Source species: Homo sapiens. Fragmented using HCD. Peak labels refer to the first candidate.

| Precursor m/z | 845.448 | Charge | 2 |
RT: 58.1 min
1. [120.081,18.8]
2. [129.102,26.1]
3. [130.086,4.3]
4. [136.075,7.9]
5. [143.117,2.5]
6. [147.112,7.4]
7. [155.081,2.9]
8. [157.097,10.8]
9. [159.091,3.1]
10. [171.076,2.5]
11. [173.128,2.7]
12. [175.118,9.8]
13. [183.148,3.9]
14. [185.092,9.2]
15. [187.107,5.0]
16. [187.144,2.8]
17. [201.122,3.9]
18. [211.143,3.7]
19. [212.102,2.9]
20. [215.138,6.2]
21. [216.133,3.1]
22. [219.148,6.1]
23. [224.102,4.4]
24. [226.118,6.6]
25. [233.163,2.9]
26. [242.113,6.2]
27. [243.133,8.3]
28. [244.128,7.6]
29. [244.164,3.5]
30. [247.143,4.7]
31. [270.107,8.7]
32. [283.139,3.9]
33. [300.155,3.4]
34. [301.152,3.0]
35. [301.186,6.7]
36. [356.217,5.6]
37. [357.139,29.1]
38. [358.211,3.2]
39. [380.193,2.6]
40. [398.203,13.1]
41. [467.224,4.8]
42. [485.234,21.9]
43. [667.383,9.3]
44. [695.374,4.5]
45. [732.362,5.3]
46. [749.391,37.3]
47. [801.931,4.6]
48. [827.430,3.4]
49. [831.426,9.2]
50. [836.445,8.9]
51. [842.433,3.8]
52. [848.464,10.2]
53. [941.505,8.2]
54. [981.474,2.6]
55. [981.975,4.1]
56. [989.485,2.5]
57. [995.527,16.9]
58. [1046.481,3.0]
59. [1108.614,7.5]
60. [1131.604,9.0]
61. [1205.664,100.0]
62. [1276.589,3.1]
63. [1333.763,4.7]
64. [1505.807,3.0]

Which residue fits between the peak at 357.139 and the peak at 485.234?
The interval measures 128.095 and matches lysine (K), residue mass 128.095.

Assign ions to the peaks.
120.081: immonium F | 136.075: immonium Y | 155.081: int(PG) | 157.097: a2+ | 173.128: int(LS-CO) | 175.118: y1+ | 183.148: int(PI-CO) | 185.092: b2+ | 201.122: int(LS) | 211.143: int(PI) | 216.133: int(DK-CO) | 219.148: int(FV-CO) | 224.102: b3-H2O+ | 242.113: b3+ | 244.128: int(DK) | 247.143: int(FV) | 270.107: int(PGD) | 357.139: b4+ | 358.211: int(PIF) | 398.203: int(PGDK) | 467.224: b5-H2O+ | 485.234: b5+ | 667.383: y11++ | 695.374: b7+ | 732.362: y6-NH3+ | 749.391: y6+ | 801.931: y14++ | 831.426: y7-NH3+ | 836.445: parent-H2O++ | 842.433: b8+ | 848.464: y7+ | 941.505: b9+ | 995.527: y8+ | 1108.614: y9+ | 1205.664: y10+ | 1333.763: y11+ | 1505.807: y13+

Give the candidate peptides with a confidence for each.
SPGDKPIFVPLSNYR
Certainty: firm, 99%